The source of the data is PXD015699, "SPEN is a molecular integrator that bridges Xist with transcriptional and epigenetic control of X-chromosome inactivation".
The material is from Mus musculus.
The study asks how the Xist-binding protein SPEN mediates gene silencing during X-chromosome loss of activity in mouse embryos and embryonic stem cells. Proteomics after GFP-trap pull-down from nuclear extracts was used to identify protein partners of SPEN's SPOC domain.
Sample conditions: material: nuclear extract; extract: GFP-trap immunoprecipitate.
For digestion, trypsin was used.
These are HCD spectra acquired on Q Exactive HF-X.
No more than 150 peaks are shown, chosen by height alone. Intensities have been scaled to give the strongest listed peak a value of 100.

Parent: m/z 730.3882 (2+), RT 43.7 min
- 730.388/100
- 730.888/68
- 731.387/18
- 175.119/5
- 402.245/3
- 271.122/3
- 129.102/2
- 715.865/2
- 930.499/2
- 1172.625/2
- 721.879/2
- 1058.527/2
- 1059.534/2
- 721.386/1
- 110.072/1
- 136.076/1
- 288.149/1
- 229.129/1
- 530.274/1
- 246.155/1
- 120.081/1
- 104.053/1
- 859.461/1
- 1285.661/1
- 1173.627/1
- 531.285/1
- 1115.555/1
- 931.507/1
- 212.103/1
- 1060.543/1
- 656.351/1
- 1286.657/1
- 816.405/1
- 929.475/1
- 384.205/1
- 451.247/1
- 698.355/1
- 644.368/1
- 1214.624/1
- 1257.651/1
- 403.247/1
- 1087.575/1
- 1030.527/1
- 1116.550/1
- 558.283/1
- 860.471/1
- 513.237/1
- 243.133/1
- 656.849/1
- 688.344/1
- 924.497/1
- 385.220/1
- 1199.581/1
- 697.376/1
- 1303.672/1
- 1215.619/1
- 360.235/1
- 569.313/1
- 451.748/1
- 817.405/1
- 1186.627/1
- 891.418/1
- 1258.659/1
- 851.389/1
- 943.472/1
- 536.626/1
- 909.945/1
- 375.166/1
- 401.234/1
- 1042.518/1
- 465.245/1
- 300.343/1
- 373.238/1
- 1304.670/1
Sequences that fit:
- MRLEASQLEGVAR	firm
Modified residues: none
Monoisotopic mass: 1458.7613 Da
Explained intensity: 94%
Backbone bonds with an ion: 11 of 12
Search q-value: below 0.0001
Source protein: Msx2-interacting protein (Spen, Q62504)
Location: 3533-3545
Protein's organism: Mus musculus
Measured neutral mass: 1458.762 Da
Order taken from the database: M1-R2
Explained peaks: 104.053 [imm. M], 175.119 [y1], 229.129 [y2-NH3], 243.133 [int. LE], 246.155 [y2], 271.122 [b2-NH3], 288.149 [b2], 373.238 [a3], 384.205 [b3-NH3], 385.220 [y4-NH3], 401.234 [b3], 402.245 [y4], 403.247 [y4 M+1], 465.245 [b8++], 530.274 [b4], 531.285 [y5], 558.283 [b10++], 644.368 [y6], 656.351 [y12-NH3++], 656.849 [y12-NH3++ M+1], 688.344 [b6], 721.386 [precursor-H2O++], 721.879 [precursor-NH3++], 730.388 [precursor++], 730.888 [precursor++ M+1], 731.387 [precursor++ M+2], 816.405 [b7], 817.405 [b7 M+1], 859.461 [y8], 860.471 [y8 M+1], 929.475 [b8], 930.499 [y9], 931.507 [y9 M+1], 1030.527 [a9], 1042.518 [y10-NH3], 1058.527 [b9], 1059.534 [b9 M+1], 1060.543 [b9 M+2], 1115.555 [b10], 1116.550 [b10 M+1], 1172.625 [y11], 1173.627 [y11 M+1], 1186.627 [a11], 1214.624 [b11], 1215.619 [b11 M+1], 1285.661 [b12], 1286.657 [b12 M+1]